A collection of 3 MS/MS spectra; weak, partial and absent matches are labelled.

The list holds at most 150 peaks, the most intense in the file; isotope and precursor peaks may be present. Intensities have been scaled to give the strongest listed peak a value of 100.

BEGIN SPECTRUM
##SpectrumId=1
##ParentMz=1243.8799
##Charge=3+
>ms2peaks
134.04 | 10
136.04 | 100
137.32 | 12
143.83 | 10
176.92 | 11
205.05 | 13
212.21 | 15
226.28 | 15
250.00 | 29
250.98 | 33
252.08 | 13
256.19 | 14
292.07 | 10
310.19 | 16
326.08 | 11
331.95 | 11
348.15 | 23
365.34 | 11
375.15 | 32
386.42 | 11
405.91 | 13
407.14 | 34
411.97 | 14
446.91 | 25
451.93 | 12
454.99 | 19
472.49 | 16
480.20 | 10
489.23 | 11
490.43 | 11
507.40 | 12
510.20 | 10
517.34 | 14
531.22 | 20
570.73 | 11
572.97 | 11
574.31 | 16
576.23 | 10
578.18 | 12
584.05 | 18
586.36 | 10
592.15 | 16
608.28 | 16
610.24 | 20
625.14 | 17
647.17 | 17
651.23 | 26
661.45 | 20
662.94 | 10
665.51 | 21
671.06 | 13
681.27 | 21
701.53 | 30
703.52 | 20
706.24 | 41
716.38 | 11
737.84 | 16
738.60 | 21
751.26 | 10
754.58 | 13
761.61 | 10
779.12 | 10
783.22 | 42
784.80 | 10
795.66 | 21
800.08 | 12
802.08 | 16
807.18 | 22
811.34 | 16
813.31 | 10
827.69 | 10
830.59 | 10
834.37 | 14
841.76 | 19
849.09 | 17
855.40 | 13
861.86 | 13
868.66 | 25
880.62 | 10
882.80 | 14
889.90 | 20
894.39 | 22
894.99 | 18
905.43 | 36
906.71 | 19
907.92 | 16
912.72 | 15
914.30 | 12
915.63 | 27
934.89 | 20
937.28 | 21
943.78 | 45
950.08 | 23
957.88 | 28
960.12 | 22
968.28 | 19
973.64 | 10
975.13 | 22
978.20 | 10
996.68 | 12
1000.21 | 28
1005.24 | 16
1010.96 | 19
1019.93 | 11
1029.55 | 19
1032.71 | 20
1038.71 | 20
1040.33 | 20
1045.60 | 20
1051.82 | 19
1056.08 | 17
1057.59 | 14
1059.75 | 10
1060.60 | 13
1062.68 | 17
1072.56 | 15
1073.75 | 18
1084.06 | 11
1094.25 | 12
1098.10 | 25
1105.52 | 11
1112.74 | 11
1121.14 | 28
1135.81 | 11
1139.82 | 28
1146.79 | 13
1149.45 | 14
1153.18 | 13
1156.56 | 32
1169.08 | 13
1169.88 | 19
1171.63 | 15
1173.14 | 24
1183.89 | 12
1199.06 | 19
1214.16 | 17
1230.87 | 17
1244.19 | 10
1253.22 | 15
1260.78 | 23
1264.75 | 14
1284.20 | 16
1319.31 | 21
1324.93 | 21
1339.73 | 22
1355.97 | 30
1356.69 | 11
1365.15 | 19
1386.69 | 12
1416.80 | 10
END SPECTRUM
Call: none found
Neutral mass: 3728.618 Da

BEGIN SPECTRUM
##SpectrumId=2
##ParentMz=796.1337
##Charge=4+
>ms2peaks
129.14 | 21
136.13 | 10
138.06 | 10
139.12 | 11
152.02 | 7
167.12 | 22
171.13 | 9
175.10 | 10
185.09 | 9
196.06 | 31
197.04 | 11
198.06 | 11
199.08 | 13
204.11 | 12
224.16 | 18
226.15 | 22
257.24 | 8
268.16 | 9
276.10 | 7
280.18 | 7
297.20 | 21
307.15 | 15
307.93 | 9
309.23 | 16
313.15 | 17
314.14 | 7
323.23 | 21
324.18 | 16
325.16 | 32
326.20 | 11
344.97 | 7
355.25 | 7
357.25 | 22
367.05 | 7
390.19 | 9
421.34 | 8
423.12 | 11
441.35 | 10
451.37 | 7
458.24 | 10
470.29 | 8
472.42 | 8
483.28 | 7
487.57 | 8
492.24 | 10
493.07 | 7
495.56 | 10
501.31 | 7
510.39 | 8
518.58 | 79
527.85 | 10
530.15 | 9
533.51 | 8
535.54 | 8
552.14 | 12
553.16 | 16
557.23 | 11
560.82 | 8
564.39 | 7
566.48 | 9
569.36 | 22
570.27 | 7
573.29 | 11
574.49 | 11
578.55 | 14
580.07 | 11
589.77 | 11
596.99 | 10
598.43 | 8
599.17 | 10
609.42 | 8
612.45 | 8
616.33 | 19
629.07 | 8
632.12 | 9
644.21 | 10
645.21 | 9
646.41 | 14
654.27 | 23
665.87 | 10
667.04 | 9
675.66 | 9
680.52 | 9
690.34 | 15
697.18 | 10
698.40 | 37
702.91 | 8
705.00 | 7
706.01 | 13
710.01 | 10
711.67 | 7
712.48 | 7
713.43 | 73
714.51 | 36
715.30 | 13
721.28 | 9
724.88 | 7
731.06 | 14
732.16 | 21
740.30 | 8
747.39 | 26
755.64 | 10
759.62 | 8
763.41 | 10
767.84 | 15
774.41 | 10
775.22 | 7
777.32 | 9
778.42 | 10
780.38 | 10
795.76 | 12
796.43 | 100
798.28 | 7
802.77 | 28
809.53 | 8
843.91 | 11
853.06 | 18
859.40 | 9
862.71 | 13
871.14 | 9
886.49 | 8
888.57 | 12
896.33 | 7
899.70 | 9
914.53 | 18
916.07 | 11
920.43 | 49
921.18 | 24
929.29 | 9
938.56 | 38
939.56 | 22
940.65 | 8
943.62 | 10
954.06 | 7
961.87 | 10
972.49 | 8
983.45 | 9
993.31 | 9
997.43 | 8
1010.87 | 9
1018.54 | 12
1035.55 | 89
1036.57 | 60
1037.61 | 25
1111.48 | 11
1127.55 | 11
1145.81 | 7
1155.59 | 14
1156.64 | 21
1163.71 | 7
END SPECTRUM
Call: unassigned
Neutral mass: 3180.506 Da

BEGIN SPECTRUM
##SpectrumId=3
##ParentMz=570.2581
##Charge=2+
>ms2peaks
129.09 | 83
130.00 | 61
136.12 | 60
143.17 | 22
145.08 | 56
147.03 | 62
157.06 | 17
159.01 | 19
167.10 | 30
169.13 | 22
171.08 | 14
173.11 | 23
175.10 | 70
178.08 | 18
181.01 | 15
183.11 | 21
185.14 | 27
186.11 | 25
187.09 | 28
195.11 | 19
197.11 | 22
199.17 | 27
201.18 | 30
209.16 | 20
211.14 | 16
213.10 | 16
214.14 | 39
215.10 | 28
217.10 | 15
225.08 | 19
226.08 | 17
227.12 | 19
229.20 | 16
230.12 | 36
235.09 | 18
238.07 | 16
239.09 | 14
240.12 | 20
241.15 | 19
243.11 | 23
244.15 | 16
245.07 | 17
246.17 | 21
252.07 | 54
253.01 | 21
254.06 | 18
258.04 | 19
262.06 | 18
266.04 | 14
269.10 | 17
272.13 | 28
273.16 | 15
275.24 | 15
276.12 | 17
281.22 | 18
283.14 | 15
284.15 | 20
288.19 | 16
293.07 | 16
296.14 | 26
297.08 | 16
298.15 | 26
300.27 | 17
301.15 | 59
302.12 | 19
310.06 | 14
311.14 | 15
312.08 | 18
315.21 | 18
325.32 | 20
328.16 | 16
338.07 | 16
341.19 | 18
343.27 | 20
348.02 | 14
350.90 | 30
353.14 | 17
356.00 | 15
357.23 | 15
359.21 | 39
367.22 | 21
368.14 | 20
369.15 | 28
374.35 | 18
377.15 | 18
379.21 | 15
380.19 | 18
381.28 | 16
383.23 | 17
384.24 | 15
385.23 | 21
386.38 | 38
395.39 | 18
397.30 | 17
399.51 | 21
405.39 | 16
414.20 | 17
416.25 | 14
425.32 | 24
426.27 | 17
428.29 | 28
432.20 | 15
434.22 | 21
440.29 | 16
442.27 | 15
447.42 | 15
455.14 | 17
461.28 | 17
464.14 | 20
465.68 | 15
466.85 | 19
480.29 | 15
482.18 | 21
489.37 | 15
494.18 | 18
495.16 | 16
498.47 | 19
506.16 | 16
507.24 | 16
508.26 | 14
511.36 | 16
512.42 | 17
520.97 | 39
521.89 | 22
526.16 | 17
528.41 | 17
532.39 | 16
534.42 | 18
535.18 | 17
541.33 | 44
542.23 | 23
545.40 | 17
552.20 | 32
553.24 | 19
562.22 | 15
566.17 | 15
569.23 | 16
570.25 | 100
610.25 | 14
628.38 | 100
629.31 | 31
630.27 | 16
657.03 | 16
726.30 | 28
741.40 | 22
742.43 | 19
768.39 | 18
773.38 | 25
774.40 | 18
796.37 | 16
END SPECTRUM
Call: AGGDLSLS[+79.9663]PSR
Assignment confidence: near certain
Precursor mass error: -0.3 ppm | Explained intensity: 18% | Bond coverage: 8 of 10 | Source protein: Brain-enriched guanylate kinase-associated protein (Begain, Q68EF6) | Protein's organism: Mus musculus | Neutral mass: 1138.502 Da
Assigned peaks: 129.09 (b2), 175.10 (y1), 186.11 (b3), 262.06 (y2), 283.14 (b4-18), 301.15 (b4), 359.21 (y3), 414.20 (b5), 520.97 (precursor-98^2), 526.16 (y4), 541.33 (y5-98), 628.38 (y6-98), 629.31 (y6-98+i), 726.30 (y6), 741.40 (y7-98)

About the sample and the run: The sample originates from Mus musculus. MS used: Orbitrap Fusion Lumos. Fragment tolerance: 0.5 m/z.